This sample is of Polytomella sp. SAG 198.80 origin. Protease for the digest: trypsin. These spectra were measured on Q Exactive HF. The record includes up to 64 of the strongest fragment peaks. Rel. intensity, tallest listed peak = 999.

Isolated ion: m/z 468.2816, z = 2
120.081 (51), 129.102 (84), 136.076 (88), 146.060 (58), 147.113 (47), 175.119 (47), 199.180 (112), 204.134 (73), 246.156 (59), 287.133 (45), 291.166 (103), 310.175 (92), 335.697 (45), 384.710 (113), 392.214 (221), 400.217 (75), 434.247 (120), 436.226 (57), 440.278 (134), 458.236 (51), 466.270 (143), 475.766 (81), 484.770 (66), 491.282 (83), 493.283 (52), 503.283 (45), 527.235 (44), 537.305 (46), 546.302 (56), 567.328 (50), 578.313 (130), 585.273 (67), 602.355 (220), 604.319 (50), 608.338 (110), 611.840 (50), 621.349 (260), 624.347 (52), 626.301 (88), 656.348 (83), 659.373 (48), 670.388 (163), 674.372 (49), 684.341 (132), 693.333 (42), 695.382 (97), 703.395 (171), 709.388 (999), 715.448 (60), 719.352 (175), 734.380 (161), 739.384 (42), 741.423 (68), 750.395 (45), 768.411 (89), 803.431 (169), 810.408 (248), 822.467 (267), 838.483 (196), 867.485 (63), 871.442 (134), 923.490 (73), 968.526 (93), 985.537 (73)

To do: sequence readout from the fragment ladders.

Precursor: m/z 468.2816; charge: 2+; neutral mass: 934.549 Da.

y series (read from the C-terminus; start 19.018, water plus a proton):
y1 147.113: +128.095 = K
y2 310.175: +163.062 = Y
y4 537.305: +227.130 = a gap consistent with A + R, or L/I + N, or Q + V
y5 608.338: +71.033 = A
y6 709.388: +101.050 = T
y7 822.467: +113.079 = L/I
Delta (MH+ - last y): 113.09 = L/I

What the steps support is LLTA<gap 227.130>YK; they leave the rest open. L = Leu or Ile.

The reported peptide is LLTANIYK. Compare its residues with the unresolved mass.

227.130: NI, 227.127 by calculation
Its calculated mass is 934.549 Da, and the precursor gives 934.549.

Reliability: 99%
Assigned peaks: 129.102 = y1-H2O, 136.076 = imm. Y, 147.113 = y1, 199.180 = a2, 287.133 = internal TAN, 310.175 = y2, 400.217 = internal LTAN, 537.305 = y4, 608.338 = y5, 709.388 = y6, 822.467 = y7
Probably mixed in: ELAYLDGAVSHPK [z=3] - 567.328 = y5, 695.382 = y7, 810.408 = y8, 923.490 = y9